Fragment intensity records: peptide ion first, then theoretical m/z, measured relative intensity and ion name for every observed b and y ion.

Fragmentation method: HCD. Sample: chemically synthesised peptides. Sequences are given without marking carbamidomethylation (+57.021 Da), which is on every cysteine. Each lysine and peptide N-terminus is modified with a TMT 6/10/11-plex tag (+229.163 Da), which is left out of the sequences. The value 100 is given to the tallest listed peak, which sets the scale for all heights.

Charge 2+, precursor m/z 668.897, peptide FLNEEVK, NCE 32
376.276 / 81 = y1,
377.239 / 100 = b1,
475.344 / 50 = y2,
490.323 / 53 = b2,
604.387 / 66 = y3,
733.408 / 67 = b4,
847.472 / 62 = y5,
862.451 / 61 = b5,
960.556 / 62 = y6,
961.519 / 43 = b6

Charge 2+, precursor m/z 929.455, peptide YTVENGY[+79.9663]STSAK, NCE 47
376.276 / 56 = y1,
393.234 / 100 = b1,
447.313 / 25 = y2,
494.281 / 92 = b2,
534.345 / 23 = y3,
593.350 / 28 = b3,
635.393 / 10 = y4,
722.392 / 34 = b4,
836.435 / 11 = b5,
893.457 / 6 = b6

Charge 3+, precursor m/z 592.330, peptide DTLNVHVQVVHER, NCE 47
175.119 / 32 = y1,
304.162 / 6 = y2,
345.197 / 16 = b1,
446.245 / 41 = b2,
455.253 / 10 = b6^2+,
504.787 / 3 = b7^2+,
540.289 / 9 = y4,
559.329 / 33 = b3,
568.817 / 3 = b8^2+,
639.357 / 8 = y5,
673.372 / 100 = b4,
767.416 / 17 = y6,
772.440 / 31 = b5,
866.484 / 16 = y7,
909.499 / 1 = b6,
1003.543 / 4 = y8

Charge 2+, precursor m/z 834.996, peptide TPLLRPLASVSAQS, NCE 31
234.108 / 17 = y2,
305.146 / 4 = y3,
331.218 / 96 = b1,
392.178 / 3 = y4,
491.246 / 1 = y5,
510.842 / 3 = b7^2+,
541.355 / 5 = b3,
546.361 / 5 = b8^2+,
589.877 / 7 = b9^2+,
639.411 / 12 = b10^2+,
654.439 / 6 = b4,
669.891 / 1 = y13^2+,
682.927 / 26 = b11^2+,
718.445 / 32 = b12^2+,
782.475 / 100 = b13^2+,
810.540 / 8 = b5,
859.452 / 5 = y9,
1015.553 / 4 = y10,
1020.677 / 1 = b7,
1091.714 / 2 = b8,
1128.637 / 2 = y11,
1178.746 / 2 = b9,
1277.814 / 6 = b10,
1338.774 / 38 = y13,
1435.883 / 6 = b12

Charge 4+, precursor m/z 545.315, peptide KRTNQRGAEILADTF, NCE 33
166.086 / 28 = y1,
267.134 / 7 = y2,
500.632 / 14 = b9^3+,
538.326 / 13 = b10^3+,
576.021 / 21 = b11^3+,
599.700 / 19 = b12^3+,
638.042 / 100 = b13^3+,
671.725 / 10 = b14^3+,
750.444 / 1 = b9^2+,
956.560 / 2 = b13^2+

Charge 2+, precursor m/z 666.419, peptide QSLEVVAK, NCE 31
358.229 / 89 = b1,
376.276 / 82 = y1,
445.261 / 41 = b2,
447.313 / 63 = y2,
546.381 / 80 = y3,
558.345 / 40 = b3,
645.450 / 64 = y4,
687.387 / 87 = b4,
774.492 / 64 = y5,
786.456 / 63 = b5,
885.524 / 73 = b6,
887.576 / 45 = y6,
956.561 / 39 = b7,
974.608 / 100 = y7

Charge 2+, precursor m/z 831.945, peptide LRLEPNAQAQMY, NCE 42
182.081 / 28 = y1,
313.122 / 10 = y2,
343.254 / 14 = b1,
476.793 / 53 = b6^2+,
499.355 / 17 = b2,
512.311 / 42 = b7^2+,
576.340 / 100 = b8^2+,
611.859 / 29 = b9^2+,
612.439 / 4 = b3,
675.888 / 9 = b10^2+,
741.482 / 32 = b4,
838.535 / 4 = b5,
952.578 / 31 = b6,
1023.615 / 31 = b7,
1151.673 / 19 = b8,
1222.711 / 12 = b9,
1350.769 / 3 = b10

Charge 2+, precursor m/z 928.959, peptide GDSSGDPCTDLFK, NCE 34
287.192 / 3 = b1,
376.276 / 17 = y1,
402.219 / 18 = b2,
489.251 / 4 = b3,
523.344 / 11 = y2,
576.283 / 4 = b4,
633.304 / 3 = b5,
636.428 / 25 = y3,
748.331 / 100 = b6,
751.455 / 4 = y4,
852.503 / 3 = y5,
1005.414 / 2 = b8,
1012.534 / 1 = y6,
1109.586 / 59 = y7,
1221.489 / 12 = b10,
1224.613 / 1 = y8,
1281.635 / 1 = y9,
1334.573 / 3 = b11,
1368.667 / 1 = y10,
1455.699 / 4 = y11,
1481.642 / 2 = b12

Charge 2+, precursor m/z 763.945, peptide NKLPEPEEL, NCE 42
132.102 / 20 = y1,
261.145 / 5 = y2,
344.213 / 45 = b1,
390.187 / 3 = y3,
456.308 / 13 = b4^2+,
487.240 / 34 = y4,
520.829 / 100 = b5^2+,
569.355 / 21 = b6^2+,
633.877 / 29 = b7^2+,
698.398 / 6 = b8^2+,
701.471 / 64 = b2,
713.335 / 5 = y6,
814.555 / 34 = b3,
911.608 / 3 = b4,
1040.651 / 13 = b5,
1183.677 / 1 = y8

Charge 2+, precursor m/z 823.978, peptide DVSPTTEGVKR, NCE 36
175.119 / 33 = y1,
345.197 / 100 = b1,
444.266 / 50 = b2,
531.298 / 62 = b3,
558.832 / 17 = y8^2+,
602.348 / 12 = y9^2+,
651.883 / 51 = y10^2+,
688.467 / 59 = y4,
729.398 / 10 = b5,
736.922 / 20 = b10^2+,
817.509 / 8 = y5,
830.446 / 6 = b6,
918.557 / 12 = y6,
959.488 / 32 = b7,
1016.510 / 12 = b8,
1019.605 / 8 = y7,
1115.578 / 15 = b9,
1116.657 / 81 = y8,
1203.689 / 79 = y9,
1302.758 / 69 = y10

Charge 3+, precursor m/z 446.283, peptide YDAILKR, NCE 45
175.119 / 58 = y1,
266.692 / 1 = y2^2+,
393.234 / 13 = b1,
415.295 / 10 = y5^2+,
472.808 / 2 = y6^2+,
508.260 / 100 = b2,
532.377 / 2 = y2,
579.298 / 48 = b3,
645.461 / 3 = y3,
692.382 / 15 = b4,
758.545 / 1 = y4,
805.466 / 3 = b5,
829.582 / 2 = y5,
944.609 / 2 = y6

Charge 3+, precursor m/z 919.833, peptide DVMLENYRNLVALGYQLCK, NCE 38
345.197 / 100 = b1,
376.276 / 74 = y1,
444.266 / 43 = b2,
536.306 / 83 = y2,
575.306 / 54 = b3,
625.824 / 23 = b8^2+,
649.390 / 49 = y3,
682.845 / 14 = b9^2+,
688.390 / 37 = b4,
739.387 / 14 = b10^2+,
777.449 / 26 = y4,
788.921 / 26 = b11^2+,
817.433 / 37 = b5,
824.440 / 37 = b12^2+,
832.479 / 6 = y12^2+,
880.982 / 14 = b13^2+,
909.493 / 23 = b14^2+,
931.476 / 26 = b6,
940.512 / 14 = y5,
971.033 / 14 = y14^2+,
991.024 / 11 = b15^2+,
997.534 / 40 = y6,
1035.554 / 6 = y15^2+,
1055.054 / 14 = b16^2+,
1092.096 / 3 = y16^2+,
1094.539 / 9 = b7,
1110.618 / 17 = y7,
1111.596 / 17 = b17^2+,
1157.616 / 11 = y17^2+,
1181.655 / 26 = y8,
1207.150 / 11 = y18^2+,
1280.723 / 11 = y9,
1393.807 / 3 = y10,
1507.850 / 3 = y11,
1647.873 / 6 = b12

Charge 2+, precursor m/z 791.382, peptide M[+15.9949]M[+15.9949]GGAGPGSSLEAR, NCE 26
175.119 / 30 = y1,
246.156 / 100 = y2,
375.199 / 3 = y3,
377.206 / 27 = b1,
488.283 / 3 = y4,
524.241 / 7 = b2,
575.315 / 7 = y5,
581.262 / 5 = b3,
662.347 / 3 = y6,
709.321 / 15 = b5,
766.343 / 18 = b6,
816.421 / 16 = y8,
873.442 / 21 = y9,
944.480 / 7 = y10,
1001.501 / 5 = y11,
1007.449 / 7 = b9,
1058.522 / 18 = y12,
1094.481 / 5 = b10,
1205.558 / 16 = y13,
1207.565 / 5 = b11,
1336.607 / 33 = b12,
1407.645 / 9 = b13